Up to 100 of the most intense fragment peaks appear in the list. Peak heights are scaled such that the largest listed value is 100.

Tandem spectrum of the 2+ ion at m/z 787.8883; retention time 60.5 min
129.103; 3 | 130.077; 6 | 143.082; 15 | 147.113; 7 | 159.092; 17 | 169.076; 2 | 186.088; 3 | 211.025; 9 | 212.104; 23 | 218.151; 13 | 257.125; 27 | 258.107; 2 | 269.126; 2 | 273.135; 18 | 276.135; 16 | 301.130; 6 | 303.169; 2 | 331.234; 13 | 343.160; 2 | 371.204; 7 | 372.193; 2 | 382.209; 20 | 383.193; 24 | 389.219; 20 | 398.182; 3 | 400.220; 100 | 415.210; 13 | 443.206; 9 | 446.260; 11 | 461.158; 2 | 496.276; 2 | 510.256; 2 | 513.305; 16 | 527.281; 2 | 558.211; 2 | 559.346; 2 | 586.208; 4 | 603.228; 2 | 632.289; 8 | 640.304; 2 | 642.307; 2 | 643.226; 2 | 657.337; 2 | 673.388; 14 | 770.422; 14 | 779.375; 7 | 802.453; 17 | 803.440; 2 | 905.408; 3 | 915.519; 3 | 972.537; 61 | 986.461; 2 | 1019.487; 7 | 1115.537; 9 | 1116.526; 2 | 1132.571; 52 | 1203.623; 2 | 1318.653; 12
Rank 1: AANWC[+57.0215]GLENLDLAK
Confidence: firm, 99%
Monoisotopic mass: 1573.7559 Da
Taxon: Brucella abortus
Annotated peaks: 129.103 y1-H2O, 143.082 b2, 147.113 y1, 159.092 imm W, 186.088 int(AN), 218.151 y2, 257.125 b3, 273.135 int(NW-CO), 301.130 int(NW), 331.234 y3, 343.160 int(NLD), 415.210 a4, 443.206 b4, 446.260 y4, 461.158 int(NWC[+57.0215]), 559.346 y5, 586.208 b5-NH3, 603.228 b5, 643.226 b6-NH3, 673.388 y6, 779.375 prec-NH3^2, 915.519 y8, 972.537 y9, 1115.537 y10-NH3, 1132.571 y10, 1318.653 y11

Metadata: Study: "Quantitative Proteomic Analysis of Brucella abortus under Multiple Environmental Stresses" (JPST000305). Species of origin: Brucella abortus. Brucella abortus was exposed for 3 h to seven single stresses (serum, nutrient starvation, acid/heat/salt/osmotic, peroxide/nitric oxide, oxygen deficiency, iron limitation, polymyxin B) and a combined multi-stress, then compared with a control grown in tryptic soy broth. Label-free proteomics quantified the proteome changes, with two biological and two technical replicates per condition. Experimental condition: strain: 104-M; material: cells. Proteins were proteolysed with trypsin. Instrument | Q Exactive.